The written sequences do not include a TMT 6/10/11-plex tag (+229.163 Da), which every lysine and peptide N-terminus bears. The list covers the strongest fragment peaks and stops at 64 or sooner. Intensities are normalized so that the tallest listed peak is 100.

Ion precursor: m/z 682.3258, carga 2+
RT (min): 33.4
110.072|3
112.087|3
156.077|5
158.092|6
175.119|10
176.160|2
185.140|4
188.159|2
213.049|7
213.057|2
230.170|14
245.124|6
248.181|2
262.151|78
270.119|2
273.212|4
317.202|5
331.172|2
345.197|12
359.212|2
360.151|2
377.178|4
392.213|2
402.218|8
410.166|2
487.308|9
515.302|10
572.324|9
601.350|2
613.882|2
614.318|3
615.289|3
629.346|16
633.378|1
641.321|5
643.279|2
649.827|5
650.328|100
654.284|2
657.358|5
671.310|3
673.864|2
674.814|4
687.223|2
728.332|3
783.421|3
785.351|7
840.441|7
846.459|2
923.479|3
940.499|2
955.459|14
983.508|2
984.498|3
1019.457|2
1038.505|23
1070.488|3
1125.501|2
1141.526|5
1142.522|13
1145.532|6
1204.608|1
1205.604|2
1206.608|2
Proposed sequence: DGLGGPGGM[Oxidation]DSR
Chance of being right: 99%
Mods: oxidation on M9
Formula: C51[13C]4H91N16[15N]O21S
Calculated monoisotopic mass: 1362.6401 Da
Cleavages seen: 10 of 11
Order taken from the database: P6-G7
Peak assignments: imm R-NH3 at 112.087, y1-NH3 at 158.092, y1 at 175.119, intact tag at 230.170, y2-NH3 at 245.124, y2 at 262.151, a1 at 317.202, b1 at 345.197, y3-NH3 at 360.151, y3 at 377.178, b2 at 402.218, a3 at 487.308, b3 at 515.302, b4 at 572.324, a5 at 601.350, b5 at 629.346, p-CH4SO++ at 650.328, y7-CH4SO at 671.310, y8-CH4SO at 728.332, b7 at 783.421, y9-CH4SO at 785.351, b8 at 840.441, b9-CH4SO at 923.479, y11-CH4SO at 955.459, y11 at 1019.457, b10-CH4SO at 1038.505

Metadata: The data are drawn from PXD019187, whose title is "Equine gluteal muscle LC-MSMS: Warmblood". Sample organism: Equus caballus. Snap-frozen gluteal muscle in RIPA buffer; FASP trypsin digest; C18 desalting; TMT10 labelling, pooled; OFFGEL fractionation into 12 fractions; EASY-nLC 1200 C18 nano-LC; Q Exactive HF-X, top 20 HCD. The sample: strain: Warmblood; material: gluteus medius muscle; mixed groups: myofibrillar myopathy and control horses in one TMT10 set; extract: RIPA buffer protein extract, tryptic peptides. The protease here was trypsin.